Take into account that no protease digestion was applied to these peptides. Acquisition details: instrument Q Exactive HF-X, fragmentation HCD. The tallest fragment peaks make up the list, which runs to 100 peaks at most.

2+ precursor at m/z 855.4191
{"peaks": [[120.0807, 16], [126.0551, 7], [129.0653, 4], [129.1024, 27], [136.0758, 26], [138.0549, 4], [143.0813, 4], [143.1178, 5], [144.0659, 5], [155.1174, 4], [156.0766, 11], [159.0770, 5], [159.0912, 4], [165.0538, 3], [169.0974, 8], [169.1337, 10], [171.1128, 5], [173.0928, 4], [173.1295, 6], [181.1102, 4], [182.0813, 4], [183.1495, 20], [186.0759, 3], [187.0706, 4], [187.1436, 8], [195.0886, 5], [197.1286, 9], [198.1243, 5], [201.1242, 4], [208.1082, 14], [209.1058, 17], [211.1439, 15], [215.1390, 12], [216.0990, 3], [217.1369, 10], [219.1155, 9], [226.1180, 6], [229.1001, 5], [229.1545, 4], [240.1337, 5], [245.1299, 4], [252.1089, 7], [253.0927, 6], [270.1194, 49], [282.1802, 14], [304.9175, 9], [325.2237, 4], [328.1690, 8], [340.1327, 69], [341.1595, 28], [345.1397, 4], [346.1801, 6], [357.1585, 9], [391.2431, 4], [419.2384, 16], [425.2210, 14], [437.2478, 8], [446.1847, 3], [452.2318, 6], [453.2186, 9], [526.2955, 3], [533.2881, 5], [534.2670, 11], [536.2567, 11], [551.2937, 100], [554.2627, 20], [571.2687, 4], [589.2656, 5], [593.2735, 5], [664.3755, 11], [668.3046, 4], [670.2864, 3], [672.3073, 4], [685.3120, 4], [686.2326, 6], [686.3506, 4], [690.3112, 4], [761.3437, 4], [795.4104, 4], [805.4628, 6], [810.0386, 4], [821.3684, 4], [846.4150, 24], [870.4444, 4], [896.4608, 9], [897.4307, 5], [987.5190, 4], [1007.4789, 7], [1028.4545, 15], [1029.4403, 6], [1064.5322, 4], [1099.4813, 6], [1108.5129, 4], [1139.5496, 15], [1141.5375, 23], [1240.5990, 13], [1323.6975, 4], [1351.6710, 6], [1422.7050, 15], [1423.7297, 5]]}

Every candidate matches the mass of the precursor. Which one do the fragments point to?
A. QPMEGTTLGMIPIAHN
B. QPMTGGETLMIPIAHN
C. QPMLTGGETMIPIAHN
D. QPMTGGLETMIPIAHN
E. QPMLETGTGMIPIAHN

C, i.e. QPMLTGGETMIPIAHN. Matching b and y ions: 7 for A, 7 for B, 10 for C, 8 for D and 8 for E.

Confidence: 0.99
Annotated peaks: 159.0770: TG internal; 183.1495: IP-CO internal; 187.0706: GE internal; 187.1436: LT-CO internal; 197.1286: LT-H2O internal; 198.1243: a2+; 208.1082: b2-H2O+; 211.1439: IP internal; 215.1390: LT internal; 216.0990: TGG internal; 217.1369: ML-CO internal; 226.1180: b2+; 229.1001: PM internal; 245.1299: ML internal; 252.1089: y2-H2O+; 253.0927: y2-NH3+; 270.1194: y2+; 282.1802: PIA internal; 328.1690: MLT-H2O internal; 340.1327: b3-NH3+; 341.1595: y3+; 345.1397: TGGE internal; 346.1801: MLT internal; 357.1585: b3+; 419.2384: PIAH internal; 452.2318: b4-H2O+; 453.2186: b4-NH3+; 534.2670: y5-NH3+; 551.2937: y5+; 554.2627: b5-NH3+; 664.3755: y6+; 668.3046: b7-NH3+; 795.4104: y7+; 846.4150: precursor-H2O++; 896.4608: y8+; 1028.4545: b10-H2O+; 1029.4403: b10-NH3+; 1139.5496: y11+; 1141.5375: b11-H2O+; 1240.5990: y12+; 1351.6710: b13-H2O+; 1422.7050: b14-H2O+